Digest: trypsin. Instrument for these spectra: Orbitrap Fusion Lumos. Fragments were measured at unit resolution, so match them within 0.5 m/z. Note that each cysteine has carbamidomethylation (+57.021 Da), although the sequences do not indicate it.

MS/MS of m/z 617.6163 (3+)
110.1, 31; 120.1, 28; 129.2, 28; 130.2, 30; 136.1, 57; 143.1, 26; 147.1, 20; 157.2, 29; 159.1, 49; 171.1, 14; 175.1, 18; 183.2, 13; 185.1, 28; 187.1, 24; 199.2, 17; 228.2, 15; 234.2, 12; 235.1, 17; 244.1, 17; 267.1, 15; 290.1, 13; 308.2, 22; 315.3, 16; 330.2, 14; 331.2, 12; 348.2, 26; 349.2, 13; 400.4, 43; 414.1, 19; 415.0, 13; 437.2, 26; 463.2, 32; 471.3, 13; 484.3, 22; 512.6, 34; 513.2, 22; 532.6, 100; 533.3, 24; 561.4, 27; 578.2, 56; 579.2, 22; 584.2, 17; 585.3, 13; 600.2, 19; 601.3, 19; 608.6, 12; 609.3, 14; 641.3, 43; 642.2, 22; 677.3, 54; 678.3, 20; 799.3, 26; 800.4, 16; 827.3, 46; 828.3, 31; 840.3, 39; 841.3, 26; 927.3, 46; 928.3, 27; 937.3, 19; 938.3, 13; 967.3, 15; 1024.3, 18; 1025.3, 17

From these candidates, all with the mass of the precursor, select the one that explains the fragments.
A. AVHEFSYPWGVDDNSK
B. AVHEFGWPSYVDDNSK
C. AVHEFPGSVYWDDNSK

Best fit: B
Matches among the b and y ions: 12 for A, 18 for B and 13 for C.

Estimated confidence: high, 99%
Peak annotations:
ion	m/z
immonium H	110.1
immonium F	120.1
immonium Y	136.1
a_2	143.1
y_1	147.1
immonium W	159.1
b_2	171.1
y_2	234.2
b_3-H2O	290.1
b_3	308.2
y_3	348.2
b_7++	414.1
b_4	437.2
y_4	463.2
y_9++	512.6
y_5	578.2
y_5 13C	579.2
b_5	584.2
b_6	641.3
b_6 13C	642.2
y_6	677.3
y_6 13C	678.3
b_7	827.3
b_7 13C	828.3
y_7	840.3
y_7 13C	841.3
y_8	927.3
y_8 13C	928.3